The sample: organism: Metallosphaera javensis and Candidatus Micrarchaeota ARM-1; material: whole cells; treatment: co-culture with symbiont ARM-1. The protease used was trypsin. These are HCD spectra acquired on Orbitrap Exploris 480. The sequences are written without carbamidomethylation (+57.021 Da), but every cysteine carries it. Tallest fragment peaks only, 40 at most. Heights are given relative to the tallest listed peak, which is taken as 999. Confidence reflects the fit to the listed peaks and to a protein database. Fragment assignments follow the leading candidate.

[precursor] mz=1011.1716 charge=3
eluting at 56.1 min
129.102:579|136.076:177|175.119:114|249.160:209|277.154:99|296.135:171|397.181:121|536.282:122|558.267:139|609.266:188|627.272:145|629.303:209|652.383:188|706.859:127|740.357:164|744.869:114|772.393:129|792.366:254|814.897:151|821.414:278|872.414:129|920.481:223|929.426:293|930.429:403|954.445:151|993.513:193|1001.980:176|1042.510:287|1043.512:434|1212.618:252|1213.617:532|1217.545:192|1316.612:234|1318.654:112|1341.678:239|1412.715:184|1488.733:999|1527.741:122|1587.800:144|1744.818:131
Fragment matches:
- y5, 536.282
- y8 +GEV, 821.414
- y9 +V, 920.481
- y14, 1488.733
- y14^2, 744.869
- y15 +V, 1587.800
- b3 +ASH, 296.135
- b4 +T, 397.181
- b6 +TE, 627.272
- b7 +I, 740.357
- b11, 1217.545
- b12 +V, 1316.612
- b14^2 +KV, 772.393
- y1-H2O, 129.102
- y2-NH3, 277.154
Interpretation: ASHTTEISFNEVKVPEENVVGEVGQGFK
Match confidence: 90%
Molecular formula: C133H207N35O46 | Theoretical neutral mass: 3030.4934 Da | Share of listed intensity explained: 41% | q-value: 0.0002 | Precursor neutral mass: 3030.493 Da | Order taken from the database: A1-H3, T5-E6, S8-E11, P15-V19, G21-V23, G24-K28